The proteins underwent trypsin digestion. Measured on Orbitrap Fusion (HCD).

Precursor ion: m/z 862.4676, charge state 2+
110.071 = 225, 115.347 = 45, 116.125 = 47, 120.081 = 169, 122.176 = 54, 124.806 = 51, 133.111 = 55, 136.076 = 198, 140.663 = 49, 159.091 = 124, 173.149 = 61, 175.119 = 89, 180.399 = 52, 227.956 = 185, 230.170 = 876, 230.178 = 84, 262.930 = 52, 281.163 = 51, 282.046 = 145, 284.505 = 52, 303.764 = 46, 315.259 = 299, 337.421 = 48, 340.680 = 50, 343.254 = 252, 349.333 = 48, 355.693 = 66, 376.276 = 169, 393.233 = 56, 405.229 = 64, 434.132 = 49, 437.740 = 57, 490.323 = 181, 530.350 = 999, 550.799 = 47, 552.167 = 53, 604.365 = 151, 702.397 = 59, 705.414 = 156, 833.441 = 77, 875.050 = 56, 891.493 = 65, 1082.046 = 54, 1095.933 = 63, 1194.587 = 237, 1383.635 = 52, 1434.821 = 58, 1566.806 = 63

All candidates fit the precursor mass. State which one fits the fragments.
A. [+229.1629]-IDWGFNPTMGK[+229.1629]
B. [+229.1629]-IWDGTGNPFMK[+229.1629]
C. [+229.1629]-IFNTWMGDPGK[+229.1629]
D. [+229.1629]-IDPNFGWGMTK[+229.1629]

Choose C, [+229.1629]-IFNTWMGDPGK[+229.1629].

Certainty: 99%
Peak identities:
y3: 530.350
whole tag: 230.170
a1: 315.259
b1: 343.254
b8: 1194.587
b2: 490.323
F immonium: 120.081
y1: 376.276
b4: 705.414
b3: 604.365
W immonium: 159.091
y6: 833.441
b5: 891.493
y5: 702.397